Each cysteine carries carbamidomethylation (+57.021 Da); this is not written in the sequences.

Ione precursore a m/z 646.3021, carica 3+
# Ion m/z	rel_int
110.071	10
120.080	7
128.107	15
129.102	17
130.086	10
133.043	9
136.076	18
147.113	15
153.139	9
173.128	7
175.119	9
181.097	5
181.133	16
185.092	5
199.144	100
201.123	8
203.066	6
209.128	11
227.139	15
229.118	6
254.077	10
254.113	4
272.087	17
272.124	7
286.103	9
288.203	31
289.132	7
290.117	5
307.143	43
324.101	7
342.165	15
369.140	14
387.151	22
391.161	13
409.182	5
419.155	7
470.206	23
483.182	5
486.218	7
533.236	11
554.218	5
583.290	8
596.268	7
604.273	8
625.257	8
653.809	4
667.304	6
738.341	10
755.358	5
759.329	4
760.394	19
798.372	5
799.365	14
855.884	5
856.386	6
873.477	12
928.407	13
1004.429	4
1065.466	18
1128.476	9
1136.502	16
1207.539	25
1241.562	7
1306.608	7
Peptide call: (ac)-ALDSTTVAAHESEIYCK [99%]
Modifications: acetylation on the N-terminus; Molecular formula: C82H129N21O31S; Calculated monoisotopic mass: 1935.8884 Da; Matched intensity: 61%; Protein's organism: Homo sapiens; Measured neutral mass: 1935.884 Da; Residues the ladder does not order: A1-L2, S4-T6, S12-E13
Peak assignments: 110.07 -> immonium H; 129.10 -> y1-H2O; 130.09 -> y1-NH3; 133.04 -> immonium C(cam); 136.08 -> immonium Y; 147.11 -> y1; 173.13 -> internal-TV-CO; 199.14 -> a2; 201.12 -> internal-TV; 203.07 -> internal-DS; 209.13 -> b2-H2O; 227.14 -> b2; 229.12 -> internal-LD; 289.13 -> y2-H2O; 290.12 -> y2-NH3; 307.14 -> y2; 324.10 -> internal-YC; 342.17 -> b3; 409.18 -> internal-AAHE; 470.21 -> y3; 483.18 -> internal-HESE; 533.24 -> y8++; 583.29 -> y4; 604.27 -> y10++; 653.81 -> y11++; 798.37 -> y14++; 799.37 -> y6; 855.88 -> y15++; 856.39 -> y15++ iso1; 928.41 -> y7; 1065.47 -> y8; 1136.50 -> y9; 1207.54 -> y10; 1306.61 -> y11

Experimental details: Derived from Homo sapiens. Sample details: clinical group: histologically normal; time: adult; material: heart; extract: SDS-PAGE gel protein fractionation; method: gel fractionation, LTQ Orbitrap Elite; fraction: 18. Proteolysis was carried out with trypsin. Acquired with HCD fragmentation.